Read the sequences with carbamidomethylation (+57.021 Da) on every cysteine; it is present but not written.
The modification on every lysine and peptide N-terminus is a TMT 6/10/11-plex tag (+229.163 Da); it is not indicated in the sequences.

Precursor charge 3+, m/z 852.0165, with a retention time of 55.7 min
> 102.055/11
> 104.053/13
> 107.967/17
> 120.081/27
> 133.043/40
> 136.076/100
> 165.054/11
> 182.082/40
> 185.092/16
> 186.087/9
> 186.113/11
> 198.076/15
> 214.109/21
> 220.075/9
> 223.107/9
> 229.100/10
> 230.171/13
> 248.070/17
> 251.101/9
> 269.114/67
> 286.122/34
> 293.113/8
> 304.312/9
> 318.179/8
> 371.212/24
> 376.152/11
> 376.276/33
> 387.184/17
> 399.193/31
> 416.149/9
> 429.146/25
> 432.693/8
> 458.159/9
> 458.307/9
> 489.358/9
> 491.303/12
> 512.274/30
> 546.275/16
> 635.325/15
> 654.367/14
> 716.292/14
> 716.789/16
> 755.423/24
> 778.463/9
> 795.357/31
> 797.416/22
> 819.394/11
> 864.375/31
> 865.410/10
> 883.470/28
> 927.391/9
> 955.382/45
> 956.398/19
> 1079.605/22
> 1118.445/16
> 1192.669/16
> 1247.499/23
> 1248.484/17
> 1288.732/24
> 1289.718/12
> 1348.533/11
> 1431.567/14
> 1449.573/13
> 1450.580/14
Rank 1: FEECCYETTPMGIFMCSY - 0.99
Mods: only the fixed ones; Formula: C108[13C]4H161N22[15N]O35S5; Backbone bonds with an ion: 10 of 17; Protein: Vitamin D-binding protein (Gc, P04276); Protein positions: 296-313; Measured neutral mass: 2553.028 Da; Peptide ends: one end was not made by the enzyme; Order not fixed by the main ion series: F1-E3, P10-M15
Fragment matches: 136.076 (imm(Y)); 269.114 (y2); 955.382 (b5); 133.043 (imm(C(cam))); 182.082 (y1); 286.122 (internal PMG); 795.357 (b4); 120.081 (imm(F)); 429.146 (y3); 1247.499 (b7); 546.275 (internal PMGIF); 1118.445 (b6); 635.325 (b3); 1450.580 (b9 13C); 1431.567 (b9-H2O); 1449.573 (b9); 230.171 (intact tag); 104.053 (imm(M)); 1348.533 (b8); 102.055 (imm(E)); 927.391 (a5); 251.101 (y2-H2O); 318.179 (internal GIF)

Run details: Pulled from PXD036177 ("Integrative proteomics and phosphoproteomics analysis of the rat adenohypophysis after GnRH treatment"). organism=Rattus norvegicus. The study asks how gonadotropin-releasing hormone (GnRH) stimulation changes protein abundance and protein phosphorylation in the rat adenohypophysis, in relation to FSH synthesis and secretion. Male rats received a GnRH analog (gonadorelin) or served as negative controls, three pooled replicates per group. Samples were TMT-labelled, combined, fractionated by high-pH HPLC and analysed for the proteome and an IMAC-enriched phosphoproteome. Recorded for this sample: material: adenohypophysis; multiplexed conditions: negative control and GnRH (gonadorelin) treated. The proteins underwent trypsin digestion. How were the spectra acquired? On Q Exactive HF, using HCD.